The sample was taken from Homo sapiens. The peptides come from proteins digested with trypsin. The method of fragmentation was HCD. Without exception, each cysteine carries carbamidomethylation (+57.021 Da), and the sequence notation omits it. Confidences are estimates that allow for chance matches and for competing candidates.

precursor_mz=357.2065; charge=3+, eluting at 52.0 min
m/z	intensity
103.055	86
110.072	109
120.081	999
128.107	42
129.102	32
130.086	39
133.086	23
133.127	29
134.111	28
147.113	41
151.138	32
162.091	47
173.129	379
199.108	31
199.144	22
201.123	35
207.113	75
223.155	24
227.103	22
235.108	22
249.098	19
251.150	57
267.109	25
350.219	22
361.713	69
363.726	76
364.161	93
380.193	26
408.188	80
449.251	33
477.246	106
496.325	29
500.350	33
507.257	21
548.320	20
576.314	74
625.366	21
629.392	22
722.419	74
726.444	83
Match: FSLPEHLVK (almost certain)
Molecular formula: C51H80N12O13 | Mass error: +0.8 ppm | Matched intensity: 78% | Taxon: Homo sapiens | Precursor neutral mass: 1068.598 Da
Peak identities:
- 147.113: y1
- 496.325: y4
- 625.366: y5
- 722.419: y6
- 361.713: y6++
- 235.108: b2
- 129.102: y1-H2O
- 130.086: y1-NH3
- 207.113: a2
- 173.129: int. SL-CO
- 199.108: int. PE-CO
- 201.123: int. SL
- 223.155: int. HL-CO
- 227.103: int. PE
- 249.098: int. EH-H2O
- 251.150: int. HL
- 267.109: int. EH
- 350.219: int. HLV
- 364.161: int. PEH
- 380.193: int. EHL
- 477.246: int. LPEH
- 576.314: int. PEHLV
- 110.072: imm. H
- 120.081: imm. F